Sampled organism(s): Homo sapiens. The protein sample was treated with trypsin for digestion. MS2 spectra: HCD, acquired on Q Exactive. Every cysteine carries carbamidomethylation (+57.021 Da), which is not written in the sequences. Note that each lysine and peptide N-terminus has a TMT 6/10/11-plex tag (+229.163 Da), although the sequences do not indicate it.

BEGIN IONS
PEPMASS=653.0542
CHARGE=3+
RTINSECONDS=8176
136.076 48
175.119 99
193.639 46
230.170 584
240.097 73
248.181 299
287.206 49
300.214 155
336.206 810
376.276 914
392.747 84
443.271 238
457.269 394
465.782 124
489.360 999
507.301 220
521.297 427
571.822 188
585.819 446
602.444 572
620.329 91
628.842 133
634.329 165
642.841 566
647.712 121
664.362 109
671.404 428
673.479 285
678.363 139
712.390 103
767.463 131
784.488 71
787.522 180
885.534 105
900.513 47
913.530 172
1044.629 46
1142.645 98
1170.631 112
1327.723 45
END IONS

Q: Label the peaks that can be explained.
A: 193.639 -> b1²⁺; 230.170 -> cleaved tag; 336.206 -> b4²⁺; 376.276 -> y1; 392.747 -> b5²⁺; 457.269 -> b6²⁺; 489.360 -> y2; 521.297 -> b7²⁺; 585.819 -> b8²⁺; 602.444 -> y3; 634.329 -> b9-NH3²⁺; 642.841 -> b9²⁺; 671.404 -> b4; 673.479 -> y4; 678.363 -> b10²⁺; 767.463 -> b5-NH3; 784.488 -> b5; 787.522 -> y5; 885.534 -> a6; 913.530 -> b6; 1044.629 -> y7; 1170.631 -> b8

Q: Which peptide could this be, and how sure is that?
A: RVADLEQENALLK
Estimated probability: 99%